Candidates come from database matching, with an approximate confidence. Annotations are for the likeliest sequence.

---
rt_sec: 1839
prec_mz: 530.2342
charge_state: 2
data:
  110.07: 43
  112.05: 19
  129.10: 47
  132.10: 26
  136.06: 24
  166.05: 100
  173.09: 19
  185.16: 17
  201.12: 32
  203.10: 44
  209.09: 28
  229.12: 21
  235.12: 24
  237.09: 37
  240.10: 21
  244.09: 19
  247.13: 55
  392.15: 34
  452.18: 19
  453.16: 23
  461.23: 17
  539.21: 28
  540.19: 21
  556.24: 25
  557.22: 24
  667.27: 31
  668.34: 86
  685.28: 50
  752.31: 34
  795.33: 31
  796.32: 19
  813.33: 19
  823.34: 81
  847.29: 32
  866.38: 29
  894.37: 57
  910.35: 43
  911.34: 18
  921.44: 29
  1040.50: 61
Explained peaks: 132.10 is y1 +L, 247.13 is y2 +D, 557.22 is b5, 685.28 is b6 +Q, 813.33 is b7 +Q, 229.12 is y2-H2O, 209.09 is b2-NH3, 452.18 is b4-H2O, 453.16 is b4-NH3, 539.21 is b5-H2O, 540.19 is b5-NH3, 667.27 is b6-H2O, 795.33 is b7-H2O, 910.35 is b8-H2O, 911.34 is b8-NH3
Assignment: QPEDSQQDL, 0.99
Mods: none; Matched intensity: 32%; Backbone bonds with an ion: 4 of 8; Protein match: Plexin-B2 (PLXNB2, O15031); Protein positions: 1566-1574; Organism: Homo sapiens; Stretches of unproven order: Q1-S5

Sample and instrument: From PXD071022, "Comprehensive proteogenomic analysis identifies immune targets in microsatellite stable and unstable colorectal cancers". Sample origin: Homo sapiens. Sample details: material: primary tumor tissue (rectum); clinical group: rectum adenocarcinoma; extract: HLA class I peptides (W6/32 immunoprecipitation). Take into account that no protease digestion was applied to these peptides. Data were collected on Orbitrap Ascend.